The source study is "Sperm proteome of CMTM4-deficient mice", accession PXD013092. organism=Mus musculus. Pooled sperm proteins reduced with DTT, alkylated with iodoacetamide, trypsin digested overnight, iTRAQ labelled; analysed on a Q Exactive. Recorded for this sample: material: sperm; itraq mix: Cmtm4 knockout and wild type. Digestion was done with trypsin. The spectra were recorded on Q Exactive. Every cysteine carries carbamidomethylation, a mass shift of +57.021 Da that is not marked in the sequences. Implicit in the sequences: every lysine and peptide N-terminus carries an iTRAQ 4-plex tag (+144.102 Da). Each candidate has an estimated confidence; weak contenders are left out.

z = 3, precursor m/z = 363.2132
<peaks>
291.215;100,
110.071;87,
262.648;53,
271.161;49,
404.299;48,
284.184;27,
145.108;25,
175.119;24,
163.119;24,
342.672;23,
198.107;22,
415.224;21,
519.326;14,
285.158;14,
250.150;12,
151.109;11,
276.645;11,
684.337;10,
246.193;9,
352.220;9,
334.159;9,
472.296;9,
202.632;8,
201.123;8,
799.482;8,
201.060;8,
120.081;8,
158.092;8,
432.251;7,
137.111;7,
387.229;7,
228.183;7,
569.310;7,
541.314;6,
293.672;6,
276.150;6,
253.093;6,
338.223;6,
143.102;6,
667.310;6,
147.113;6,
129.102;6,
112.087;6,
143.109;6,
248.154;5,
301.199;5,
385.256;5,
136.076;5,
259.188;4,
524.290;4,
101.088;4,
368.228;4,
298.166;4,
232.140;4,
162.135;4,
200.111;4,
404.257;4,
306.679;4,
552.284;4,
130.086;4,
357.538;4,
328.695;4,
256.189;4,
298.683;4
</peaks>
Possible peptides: {"VTSHDLK": "80%", "none of these": "20%"}
Neutral mass: 1086.618 Da
Peak labels: 110.071 -> immonium H; 145.108 -> tag ion; 276.150 -> b4-18^2+; 285.158 -> b4^2+; 291.215 -> y1; 328.695 -> y4^2+; 342.672 -> b5^2+; 357.538 -> precursor-17^3+; 404.257 -> a3; 404.299 -> y2; 432.251 -> b3; 519.326 -> y3; 541.314 -> a4; 569.310 -> b4; 684.337 -> b5